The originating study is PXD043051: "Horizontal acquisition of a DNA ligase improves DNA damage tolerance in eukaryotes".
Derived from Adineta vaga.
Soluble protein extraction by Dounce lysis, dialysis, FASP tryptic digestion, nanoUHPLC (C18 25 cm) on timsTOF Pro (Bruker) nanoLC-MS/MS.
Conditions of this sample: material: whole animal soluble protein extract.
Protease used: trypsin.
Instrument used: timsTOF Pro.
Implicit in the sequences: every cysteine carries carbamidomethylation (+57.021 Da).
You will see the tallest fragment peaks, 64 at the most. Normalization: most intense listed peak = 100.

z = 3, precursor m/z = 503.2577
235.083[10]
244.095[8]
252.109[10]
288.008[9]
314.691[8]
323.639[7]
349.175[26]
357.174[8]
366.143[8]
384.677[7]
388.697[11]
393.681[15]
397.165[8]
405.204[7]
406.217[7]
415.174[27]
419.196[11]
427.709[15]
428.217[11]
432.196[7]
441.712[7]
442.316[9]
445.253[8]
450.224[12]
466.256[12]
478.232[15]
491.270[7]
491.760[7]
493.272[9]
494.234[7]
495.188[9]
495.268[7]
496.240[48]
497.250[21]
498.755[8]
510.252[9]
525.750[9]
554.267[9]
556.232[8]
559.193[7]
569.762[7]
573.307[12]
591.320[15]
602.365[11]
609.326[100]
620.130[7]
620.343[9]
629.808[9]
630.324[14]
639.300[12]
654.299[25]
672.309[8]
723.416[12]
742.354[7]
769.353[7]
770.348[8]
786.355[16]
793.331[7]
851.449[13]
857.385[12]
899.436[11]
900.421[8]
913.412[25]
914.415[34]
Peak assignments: {"b2": 244.10, "y3": 349.18, "b3": 357.17, "y4-H2O": 478.23, "y4": 496.24, "p-H2O^3+": 497.25, "y5-H2O": 591.32, "y5": 609.33, "b6-H2O": 654.30, "b6": 672.31, "b7": 786.36, "b8": 899.44}
Top candidate: ENLIDSNIIFN(+0.98)SK
Confidence in the match: moderate
Neutral mass: 1506.751 Da